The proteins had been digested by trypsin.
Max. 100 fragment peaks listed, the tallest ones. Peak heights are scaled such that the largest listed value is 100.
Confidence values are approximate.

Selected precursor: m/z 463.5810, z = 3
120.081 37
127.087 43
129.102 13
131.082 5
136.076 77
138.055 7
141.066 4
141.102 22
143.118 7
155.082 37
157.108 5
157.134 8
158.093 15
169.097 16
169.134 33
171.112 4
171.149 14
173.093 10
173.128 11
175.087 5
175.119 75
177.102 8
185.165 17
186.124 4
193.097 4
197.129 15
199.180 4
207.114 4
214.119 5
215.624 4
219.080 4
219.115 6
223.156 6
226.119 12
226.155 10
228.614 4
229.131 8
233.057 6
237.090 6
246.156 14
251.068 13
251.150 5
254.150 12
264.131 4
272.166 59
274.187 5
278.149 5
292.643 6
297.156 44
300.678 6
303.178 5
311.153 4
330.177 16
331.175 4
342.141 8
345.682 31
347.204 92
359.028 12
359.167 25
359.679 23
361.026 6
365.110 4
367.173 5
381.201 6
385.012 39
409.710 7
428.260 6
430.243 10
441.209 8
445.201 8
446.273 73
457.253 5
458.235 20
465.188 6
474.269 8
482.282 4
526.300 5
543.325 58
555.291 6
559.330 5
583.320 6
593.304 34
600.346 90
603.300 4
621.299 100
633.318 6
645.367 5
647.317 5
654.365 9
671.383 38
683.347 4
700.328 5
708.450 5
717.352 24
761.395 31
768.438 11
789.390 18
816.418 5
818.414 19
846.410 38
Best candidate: SDRVYPAGPVTAR (0.99)
Modifications: none
Elemental formula: C60H97N19O19
Theoretical neutral mass: 1387.7208 Da
Precursor error: +0.3 ppm
Share of listed intensity explained: 70%
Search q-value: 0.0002
From protein: 5'-nucleotidase (PTSG_04394, F2U8F5)
Location: 390-402
Residues the ladder does not order: S1-R3
Fragment assignments:
175.119  y1
246.156  y2
347.204  y3
446.273  y4
543.325  y5
272.166  y5²⁺
600.346  y6
300.678  y6²⁺
671.383  y7
768.438  y8
359.167  b3
458.235  b4
621.299  b5
311.153  b5²⁺
359.679  b6²⁺
789.390  b7
846.410  b8
157.108  y1-H2O
158.093  y1-NH3
229.131  y2-NH3
330.177  y3-NH3
428.260  y4-H2O
526.300  y5-NH3
583.320  y6-NH3
457.253  y9-H2O²⁺
342.141  b3-NH3
441.209  b4-NH3
331.175  a3
430.243  a4
593.304  a5
761.395  a7
818.414  a8
127.087  int GP-CO
141.102  int PA-CO
155.082  int GP
169.097  int PA
169.134  int PV-CO
173.093  int TA
197.129  int PV
226.119  int PAG
254.150  int GPV
136.076  Y immonium